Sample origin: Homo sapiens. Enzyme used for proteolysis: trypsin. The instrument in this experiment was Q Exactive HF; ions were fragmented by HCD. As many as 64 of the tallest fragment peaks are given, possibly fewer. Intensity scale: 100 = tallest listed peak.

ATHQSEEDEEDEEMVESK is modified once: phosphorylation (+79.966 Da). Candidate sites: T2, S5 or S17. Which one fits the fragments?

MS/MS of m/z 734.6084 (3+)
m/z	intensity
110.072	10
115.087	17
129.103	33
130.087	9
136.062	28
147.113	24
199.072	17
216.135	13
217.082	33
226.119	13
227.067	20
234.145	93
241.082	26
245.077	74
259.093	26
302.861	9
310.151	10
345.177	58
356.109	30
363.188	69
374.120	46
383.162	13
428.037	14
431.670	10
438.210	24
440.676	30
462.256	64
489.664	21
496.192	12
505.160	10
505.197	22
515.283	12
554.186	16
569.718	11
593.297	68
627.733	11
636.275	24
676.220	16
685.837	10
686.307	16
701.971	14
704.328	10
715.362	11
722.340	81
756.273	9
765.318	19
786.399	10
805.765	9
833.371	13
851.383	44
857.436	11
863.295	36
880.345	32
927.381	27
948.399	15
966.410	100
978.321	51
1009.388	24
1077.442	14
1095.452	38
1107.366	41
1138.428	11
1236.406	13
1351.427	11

Ion evidence (b3 at 310.151 and b4 at 438.210) fits S5, not T2. There is a fit between y2 at 234.145, y6 at 722.340 and y8 at 966.410 and S5, and none between y2 at 234.145, y6 at 722.340 and y8 at 966.410 and S17. The site is S5, that is, ATHQS[Phospho]EEDEEDEEMVESK.

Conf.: confident, 99%
Peak identities:
966.410  y8
234.145  y2
722.340  y6
245.077  int ED
363.188  y3
593.297  y5
462.256  y4
345.177  y3-H2O
978.321  b8
374.120  int EED
851.383  y7
1107.366  b9
1095.452  y9
863.295  b7
217.082  int ES
129.103  y1-H2O
880.345  b8-H3PO4
356.109  int EED-H2O
440.676  b8-H3PO4++
259.093  int EE
241.082  int EE-H2O
1009.388  b9-H3PO4
147.113  y1
636.275  b6-H3PO4
438.210  b4
505.197  b9-H3PO4++
489.664  b8++
227.067  int ED-H2O
765.318  b7-H3PO4
199.072  int ES-H2O
676.220  b11++
554.186  b9++
948.399  y8-H2O
1077.442  y9-H2O
833.371  y7-H2O
1236.406  b10
216.135  y2-H2O
383.162  b7-H3PO4++
569.718  b10-H3PO4++
1138.428  b10-H3PO4
1351.427  b11
704.328  y6-H2O
310.151  b3
505.160  int DEEM
110.072  immonium H
756.273  b13-H3PO4++
130.087  y1-NH3